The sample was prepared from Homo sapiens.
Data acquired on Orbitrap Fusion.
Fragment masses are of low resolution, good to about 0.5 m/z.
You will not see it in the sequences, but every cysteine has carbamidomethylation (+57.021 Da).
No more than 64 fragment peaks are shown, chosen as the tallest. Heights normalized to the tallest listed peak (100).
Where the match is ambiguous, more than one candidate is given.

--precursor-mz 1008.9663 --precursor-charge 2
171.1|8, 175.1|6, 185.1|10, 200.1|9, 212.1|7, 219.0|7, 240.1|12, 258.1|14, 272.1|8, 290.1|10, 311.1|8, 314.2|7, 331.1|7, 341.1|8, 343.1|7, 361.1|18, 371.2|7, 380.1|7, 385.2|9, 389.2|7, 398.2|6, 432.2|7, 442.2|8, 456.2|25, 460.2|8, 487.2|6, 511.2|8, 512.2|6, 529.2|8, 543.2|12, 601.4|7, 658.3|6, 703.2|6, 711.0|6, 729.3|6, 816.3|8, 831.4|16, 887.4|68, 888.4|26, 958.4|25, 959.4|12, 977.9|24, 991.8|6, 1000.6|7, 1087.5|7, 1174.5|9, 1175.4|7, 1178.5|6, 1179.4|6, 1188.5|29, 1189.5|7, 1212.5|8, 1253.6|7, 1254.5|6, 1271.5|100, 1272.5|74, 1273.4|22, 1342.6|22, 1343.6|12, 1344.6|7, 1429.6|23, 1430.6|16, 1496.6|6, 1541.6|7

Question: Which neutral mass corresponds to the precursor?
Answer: It comes to 2015.918 Da, via (m/z − 1.00728) × 2.

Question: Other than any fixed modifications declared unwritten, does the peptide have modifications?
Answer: Yep: a heavy SILAC label on K20.

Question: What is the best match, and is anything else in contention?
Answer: VASMAQSAPSEAPSCSPFGK[Label:13C(6)15N(2)], 99%

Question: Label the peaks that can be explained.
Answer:
- 1271.5: y12
- 1272.5: y12 13C
- 887.4: y8
- 888.4: y8 13C
- 456.2: y4
- 958.4: y9
- 1429.6: y14
- 1342.6: y13
- 361.1: a4
- 1430.6: y14 13C
- 258.1: b3
- 1343.6: y13 13C
- 543.2: y5
- 240.1: b3-H2O
- 1174.5: y11
- 460.2: b5
- 341.1: y3-H2O
- 442.2: b5-H2O
- 171.1: b2
- 1087.5: y10
- 371.2: b4-H2O
- 1253.6: y12-H2O
- 389.2: b4
- 432.2: a5
- 212.1: y2
- 1175.4: y11 13C
- 658.3: b7-NH3
- 729.3: b8-NH3
- 703.2: y6

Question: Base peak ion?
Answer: The ion observed at m/z 1271.5 is y12. It represents the last 12 residues (PSEAPSCSPFGK), charge 1+.

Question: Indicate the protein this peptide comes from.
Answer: 55 kDa erythrocyte membrane protein (MPP1, Q00013), residues 228 to 247.